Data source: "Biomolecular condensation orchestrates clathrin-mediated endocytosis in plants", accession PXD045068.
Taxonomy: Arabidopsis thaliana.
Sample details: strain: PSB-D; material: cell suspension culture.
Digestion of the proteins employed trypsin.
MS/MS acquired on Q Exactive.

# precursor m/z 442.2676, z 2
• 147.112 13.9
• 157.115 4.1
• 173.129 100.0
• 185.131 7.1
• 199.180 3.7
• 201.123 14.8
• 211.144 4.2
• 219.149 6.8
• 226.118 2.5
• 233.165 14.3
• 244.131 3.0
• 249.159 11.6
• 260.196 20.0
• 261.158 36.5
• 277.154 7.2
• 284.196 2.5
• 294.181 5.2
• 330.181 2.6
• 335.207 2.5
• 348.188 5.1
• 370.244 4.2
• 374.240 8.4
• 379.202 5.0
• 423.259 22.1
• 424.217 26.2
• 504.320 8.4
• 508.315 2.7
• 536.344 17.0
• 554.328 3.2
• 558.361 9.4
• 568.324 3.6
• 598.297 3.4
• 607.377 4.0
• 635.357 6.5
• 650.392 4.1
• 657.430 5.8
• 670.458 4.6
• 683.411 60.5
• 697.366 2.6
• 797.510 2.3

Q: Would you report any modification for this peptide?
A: No, none to report.

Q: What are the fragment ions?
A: 147.112 is y1 | 173.129 is a2 | 201.123 is b2 | 233.165 is internal LF-CO | 249.159 is internal LY-CO | 260.196 is y2 | 261.158 is internal LF | 277.154 is internal LY | 330.181 is b3-H2O | 348.188 is b3 | 423.259 is y3 | 536.344 is y4 | 683.411 is y5

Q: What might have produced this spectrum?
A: SLFLYLK, 98%
Looks chimeric with: QKIPSIVALINK, 3+, precursor 441.95. Ions: 370.244 is b3 | 374.240 is y3 | 554.328 is b5 | 558.361 is y5 | 657.430 is y6